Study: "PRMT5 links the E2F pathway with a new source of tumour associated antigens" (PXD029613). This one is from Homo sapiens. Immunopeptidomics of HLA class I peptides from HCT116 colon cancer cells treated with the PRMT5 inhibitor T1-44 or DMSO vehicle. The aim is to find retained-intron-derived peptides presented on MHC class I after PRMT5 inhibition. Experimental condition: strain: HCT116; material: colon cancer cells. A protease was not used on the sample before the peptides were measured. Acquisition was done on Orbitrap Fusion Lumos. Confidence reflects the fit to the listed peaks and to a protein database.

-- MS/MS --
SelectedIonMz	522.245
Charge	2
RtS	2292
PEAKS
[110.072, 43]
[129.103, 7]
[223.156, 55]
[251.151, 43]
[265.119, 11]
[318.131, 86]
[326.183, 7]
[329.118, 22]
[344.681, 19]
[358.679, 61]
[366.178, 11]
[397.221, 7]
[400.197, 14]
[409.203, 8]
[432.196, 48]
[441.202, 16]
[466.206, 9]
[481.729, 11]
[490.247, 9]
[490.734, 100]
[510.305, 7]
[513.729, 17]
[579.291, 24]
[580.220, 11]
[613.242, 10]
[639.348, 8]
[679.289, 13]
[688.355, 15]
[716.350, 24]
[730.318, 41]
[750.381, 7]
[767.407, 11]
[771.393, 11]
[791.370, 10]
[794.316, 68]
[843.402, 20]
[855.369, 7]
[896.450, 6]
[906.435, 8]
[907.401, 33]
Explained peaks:
- y3, 326.183
- y4, 397.221
- y5, 510.305
- y6, 639.348
- y7, 767.407
- y8, 896.450
- b7, 855.369
- y7-17, 750.381
- b7-64, 791.370
- precursor-64^2, 490.247
- precursor-17^2, 513.729
- immonium H, 110.072
Possible sequences: {"M[Oxidation]EQELAHAV": "strong"}
Calculated monoisotopic mass: 1042.4753 Da; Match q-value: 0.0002; Protein: Diacylglycerol kinase delta (DGKD, Q16760); Residues: 1005-1013
Another precursor seems to contribute: HIDVGGHM[Oxidation]Y [z=2] - b2 251.151, y2 329.118, b3 366.178, b6 579.291, y5 580.220, y6 679.289, b7 716.350, y7 794.316, y8 907.401